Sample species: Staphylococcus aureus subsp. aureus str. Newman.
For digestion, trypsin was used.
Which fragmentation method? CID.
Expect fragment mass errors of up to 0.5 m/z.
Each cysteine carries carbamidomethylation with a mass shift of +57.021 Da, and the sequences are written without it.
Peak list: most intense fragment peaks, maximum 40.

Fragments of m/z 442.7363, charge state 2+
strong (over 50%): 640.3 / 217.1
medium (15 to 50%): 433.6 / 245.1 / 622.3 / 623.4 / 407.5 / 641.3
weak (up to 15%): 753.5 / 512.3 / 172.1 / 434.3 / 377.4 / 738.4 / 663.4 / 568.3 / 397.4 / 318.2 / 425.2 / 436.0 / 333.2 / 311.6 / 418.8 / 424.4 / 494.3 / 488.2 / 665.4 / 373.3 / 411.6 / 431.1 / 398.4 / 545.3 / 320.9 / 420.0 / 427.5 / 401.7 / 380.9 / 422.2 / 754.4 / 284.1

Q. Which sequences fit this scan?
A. {"MIQDLHK": "firm, 99%"}

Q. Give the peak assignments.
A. a2 217.1; b2 245.1; y2 284.1; y5²⁺ 320.9; b3 373.3; y6²⁺ 377.4; y3 397.4; p-H2O²⁺ 433.6; b4 488.2; y4-H2O 494.3; y4 512.3; y5-H2O 622.3; y5 640.3; y5 iso1 641.3; b6 738.4; y6 753.5; y6 iso1 754.4